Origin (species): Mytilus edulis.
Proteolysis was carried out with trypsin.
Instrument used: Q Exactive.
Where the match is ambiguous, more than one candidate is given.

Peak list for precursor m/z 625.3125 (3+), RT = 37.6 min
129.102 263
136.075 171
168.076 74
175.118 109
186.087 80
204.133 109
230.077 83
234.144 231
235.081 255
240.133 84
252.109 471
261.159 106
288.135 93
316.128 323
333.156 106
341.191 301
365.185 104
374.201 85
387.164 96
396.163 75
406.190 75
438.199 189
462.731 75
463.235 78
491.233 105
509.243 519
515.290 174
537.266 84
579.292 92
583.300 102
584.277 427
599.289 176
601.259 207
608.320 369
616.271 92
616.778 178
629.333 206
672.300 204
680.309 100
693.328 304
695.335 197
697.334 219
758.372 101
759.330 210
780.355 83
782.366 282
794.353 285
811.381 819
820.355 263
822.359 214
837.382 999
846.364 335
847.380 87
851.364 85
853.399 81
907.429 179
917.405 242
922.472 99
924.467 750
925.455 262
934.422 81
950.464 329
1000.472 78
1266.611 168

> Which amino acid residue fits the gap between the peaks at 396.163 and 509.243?
The match is leucine or isoleucine (L/I): gap 113.080, residue mass 113.084.

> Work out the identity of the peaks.
y1-H2O = 129.102, y2 = 204.133, internal GDG = 230.077, b2-NH3 = 235.081, b2 = 252.109, y3 = 341.191, b4 = 396.163, y7^2+ = 406.190, y8^2+ = 462.731, y8^2+ 13C = 463.235, b5-H2O = 491.233, b5 = 509.243, y5 = 583.300, b6 = 608.320, y6-NH3 = 680.309, y6 = 697.334, b15-H2O^2+ = 758.372, b8 = 780.355, y7-NH3 = 794.353, y7 = 811.381, b9-NH3 = 820.355, b9 = 837.382, y8-NH3 = 907.429, a10 = 922.472, y8 = 924.467, b10 = 950.464, y12 = 1266.611

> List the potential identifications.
{"NHGSLVGDGIINNNQHGK": "near certain, 99%"}

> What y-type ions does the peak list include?
y2, y3, y5, y6, y7, y8 and y12.

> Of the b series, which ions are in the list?
b2, b4, b5, b6, b8, b9 and b10.

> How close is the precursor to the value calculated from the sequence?
The mass error is -1.8 ppm, as the calculated m/z is 625.3136.

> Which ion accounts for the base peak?
That's b9 at m/z 837.382, in other words the first 9 residues (NHGSLVGDG), charge 1+.